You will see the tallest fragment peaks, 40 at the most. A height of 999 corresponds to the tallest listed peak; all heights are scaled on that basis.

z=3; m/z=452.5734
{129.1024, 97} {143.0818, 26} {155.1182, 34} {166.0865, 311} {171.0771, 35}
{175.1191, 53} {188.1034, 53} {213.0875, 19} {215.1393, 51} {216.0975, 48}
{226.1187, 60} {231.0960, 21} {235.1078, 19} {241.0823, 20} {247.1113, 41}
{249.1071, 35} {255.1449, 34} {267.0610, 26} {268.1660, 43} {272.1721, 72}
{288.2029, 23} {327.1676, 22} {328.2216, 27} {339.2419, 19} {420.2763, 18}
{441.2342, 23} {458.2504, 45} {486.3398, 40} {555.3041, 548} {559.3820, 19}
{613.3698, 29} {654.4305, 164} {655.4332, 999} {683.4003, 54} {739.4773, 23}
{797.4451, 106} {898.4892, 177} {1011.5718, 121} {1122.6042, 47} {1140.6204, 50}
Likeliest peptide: NTELTNKPWPR
Confidence: almost certain, 99%
Runners-up: none found
Modified residues: none | Formula: C60H94N18O18 | Calculated monoisotopic mass: 1354.6993 Da | Mass error: -0.7 ppm | Share of listed intensity explained: 39% | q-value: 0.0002 | Protein's organism: Trichoplusia ni | Order taken from the database: N1-T2
Peak annotations:
y1	175.1191
a2	188.1034
b2	216.0975
y2-17	255.1449
y2	272.1721
y7-17^2+	441.2342
y3	458.2504
y4	555.3041
y5	683.4003
y6	797.4451
y7	898.4892
y8	1011.5718
y9-18	1122.6042
y9	1140.6204

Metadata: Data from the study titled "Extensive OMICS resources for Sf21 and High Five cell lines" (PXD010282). The study covers Spodoptera frugiperda and Trichoplusia ni. Conditions of this sample: strain: High Five; material: cells; extract: tryptic peptides, high pH reversed-phase prefractionated; method: MaxQuant Andromeda peak list, HCD FTMS. Digestion protease: trypsin. The peak lists were processed by MaxQuant, which moves fragments of known charge to their 1+ m/z.